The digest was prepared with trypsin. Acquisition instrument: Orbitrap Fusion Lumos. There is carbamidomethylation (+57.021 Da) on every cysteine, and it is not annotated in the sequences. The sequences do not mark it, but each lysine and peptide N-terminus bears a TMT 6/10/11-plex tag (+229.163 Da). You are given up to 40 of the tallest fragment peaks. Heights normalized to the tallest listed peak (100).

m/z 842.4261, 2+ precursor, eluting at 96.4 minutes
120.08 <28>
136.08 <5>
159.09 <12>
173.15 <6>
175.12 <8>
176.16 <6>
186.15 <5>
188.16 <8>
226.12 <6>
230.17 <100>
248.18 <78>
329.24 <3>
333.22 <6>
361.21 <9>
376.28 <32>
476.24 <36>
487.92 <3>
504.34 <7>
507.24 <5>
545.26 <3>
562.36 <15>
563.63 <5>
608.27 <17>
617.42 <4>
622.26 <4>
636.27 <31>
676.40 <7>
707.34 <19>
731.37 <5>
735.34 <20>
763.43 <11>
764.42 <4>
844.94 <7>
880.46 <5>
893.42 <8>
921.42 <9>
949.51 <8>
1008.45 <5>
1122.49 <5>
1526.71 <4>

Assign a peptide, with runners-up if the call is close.
MDCVWSNWK
Confidence: very high

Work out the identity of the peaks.
imm W = 159.09; intact tag = 230.17; a1 = 333.22; b1 = 361.21; y1 = 376.28; b2 = 476.24; y2 = 562.36; a3 = 608.27; b3 = 636.27; y3 = 676.40; a4 = 707.34; b4 = 735.34; y4 = 763.43; a5 = 893.42; b5 = 921.42; y5 = 949.51; b6 = 1008.45; b7 = 1122.49

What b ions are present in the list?
b1, b2, b3, b4, b5, b6 and b7.